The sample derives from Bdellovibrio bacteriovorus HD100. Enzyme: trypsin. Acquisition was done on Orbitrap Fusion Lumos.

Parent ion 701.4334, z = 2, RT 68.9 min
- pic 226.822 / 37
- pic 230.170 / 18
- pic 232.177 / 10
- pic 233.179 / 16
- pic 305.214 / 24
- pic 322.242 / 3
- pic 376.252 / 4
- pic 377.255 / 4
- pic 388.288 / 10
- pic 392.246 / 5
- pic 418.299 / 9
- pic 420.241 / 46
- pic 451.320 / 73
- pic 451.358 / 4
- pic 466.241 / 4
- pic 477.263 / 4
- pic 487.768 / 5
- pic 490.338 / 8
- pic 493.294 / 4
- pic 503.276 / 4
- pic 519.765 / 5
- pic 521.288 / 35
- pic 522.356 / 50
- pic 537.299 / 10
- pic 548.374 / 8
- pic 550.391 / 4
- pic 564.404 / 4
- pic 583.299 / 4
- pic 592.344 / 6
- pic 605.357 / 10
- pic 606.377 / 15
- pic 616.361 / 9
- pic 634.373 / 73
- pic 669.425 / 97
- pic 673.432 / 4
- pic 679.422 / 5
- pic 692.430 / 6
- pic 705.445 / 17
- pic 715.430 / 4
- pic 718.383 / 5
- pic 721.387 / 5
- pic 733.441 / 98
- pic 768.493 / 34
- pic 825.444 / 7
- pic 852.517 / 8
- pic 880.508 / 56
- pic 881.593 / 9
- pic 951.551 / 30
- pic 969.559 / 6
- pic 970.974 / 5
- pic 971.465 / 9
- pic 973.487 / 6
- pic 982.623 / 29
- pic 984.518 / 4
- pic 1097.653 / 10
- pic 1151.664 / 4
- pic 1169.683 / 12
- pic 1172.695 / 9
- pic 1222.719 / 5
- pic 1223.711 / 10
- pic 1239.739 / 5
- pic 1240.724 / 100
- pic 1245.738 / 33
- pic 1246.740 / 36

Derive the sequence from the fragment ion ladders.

The precursor appears at m/z 701.4334 with charge 2+; its neutral mass is 1400.852 Da.

y ions read from the C-terminal end; the starting point is water plus a proton (19.018):
y1 451.320: +432.302 = K(+304.21)
y2 522.356: +71.036 = A
y3 669.425: +147.069 = F
y4 768.493: +99.068 = V
y6 982.623: +214.130 = a gap (could be L/I + T, in either order)
Between the last y ion and the whole peptide (MH+): 419.24 = D with the terminal +304.21

Reading from the N-terminal end, the b series starts at a proton (1.007):
b1 420.241: +419.234 = D with the terminal +304.21
b2 521.288: +101.047 = T
b3 634.373: +113.085 = L/I
b4 733.441: +99.068 = V
b5 880.508: +147.067 = F
b6 951.551: +71.043 = A
From the end of the b ladder to the whole peptide (MH+, less water): 432.30 = K(+304.21)

The peptide [+304.2071]-DTLVFAK[+304.2071] is the match, with a theoretical mass of 1400.852 Da. The masses do not tell L from I, so that choice is not read from the ladders.

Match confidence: confident
Ions assigned: 451.320 (y1); 522.356 (y2); 669.425 (y3); 768.493 (y4); 982.623 (y6); 420.241 (b1); 521.288 (b2); 634.373 (b3); 733.441 (b4); 880.508 (b5); 951.551 (b6); 503.276 (b2-H2O); 616.361 (b3-H2O); 715.430 (b4-H2O); 392.246 (a1); 493.294 (a2); 606.377 (a3); 705.445 (a4); 852.517 (a5); 692.430 (parent-H2O²⁺); 305.214 (intact tag)